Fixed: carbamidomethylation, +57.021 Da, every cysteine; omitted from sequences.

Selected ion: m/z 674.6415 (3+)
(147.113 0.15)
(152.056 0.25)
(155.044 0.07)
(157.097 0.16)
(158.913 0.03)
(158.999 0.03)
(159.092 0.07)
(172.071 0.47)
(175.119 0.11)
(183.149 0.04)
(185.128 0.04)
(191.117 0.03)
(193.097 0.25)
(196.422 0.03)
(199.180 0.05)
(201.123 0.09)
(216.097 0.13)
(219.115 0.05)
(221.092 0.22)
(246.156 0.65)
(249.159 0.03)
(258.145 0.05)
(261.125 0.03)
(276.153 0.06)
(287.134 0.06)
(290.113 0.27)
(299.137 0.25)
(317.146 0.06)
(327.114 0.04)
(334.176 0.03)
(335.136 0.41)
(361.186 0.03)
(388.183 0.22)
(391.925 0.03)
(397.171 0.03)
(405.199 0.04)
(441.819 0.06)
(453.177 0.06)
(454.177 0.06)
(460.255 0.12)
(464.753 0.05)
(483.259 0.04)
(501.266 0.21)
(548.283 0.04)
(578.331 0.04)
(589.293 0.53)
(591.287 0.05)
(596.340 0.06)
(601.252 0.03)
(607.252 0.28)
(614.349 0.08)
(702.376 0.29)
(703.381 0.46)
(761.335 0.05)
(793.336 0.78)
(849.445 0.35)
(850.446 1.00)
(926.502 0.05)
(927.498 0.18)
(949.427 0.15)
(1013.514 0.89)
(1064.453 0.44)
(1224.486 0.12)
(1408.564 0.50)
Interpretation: TSQALLPSCN(deam)GVWSDEEK
Probability correct: 99%
Modified residues: deamidation on N10
Formula: C85H132N22O33S
Theoretical neutral mass: 2020.9048 Da
Precursor mass error: -1.0 ppm
Intensity explained: 32%
Bond coverage: 12 of 17
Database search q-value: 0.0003
Source protein: Cytosolic carboxypeptidase 1 (ccpp-1, O76373)
Fragment annotation:
147.11 → y1
276.15 → y2
405.20 → y3
607.25 → y5
793.34 → y6
397.17 → y6(2+)
949.43 → y8
1064.45 → y9
1224.49 → y10
1408.56 → y12
761.34 → y13(2+)
317.15 → b3
388.18 → b4
501.27 → b5
614.35 → b6
258.15 → y2-H2O
299.14 → b3-H2O
483.26 → b5-H2O
596.34 → b6-H2O
287.13 → SQA internal
159.09 → Imm-W

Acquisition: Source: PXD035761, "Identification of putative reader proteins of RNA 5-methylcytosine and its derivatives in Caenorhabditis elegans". Source species: Caenorhabditis elegans. The sample: material: whole worm lysate, RNA bait pulldown; time: gravid adult; medium: NGM plates with E. coli HB101. The protease here was trypsin. Spectra were acquired on Q Exactive. Peaks come from MaxQuant's processed lists, in which most multiply charged fragments are given as 1+.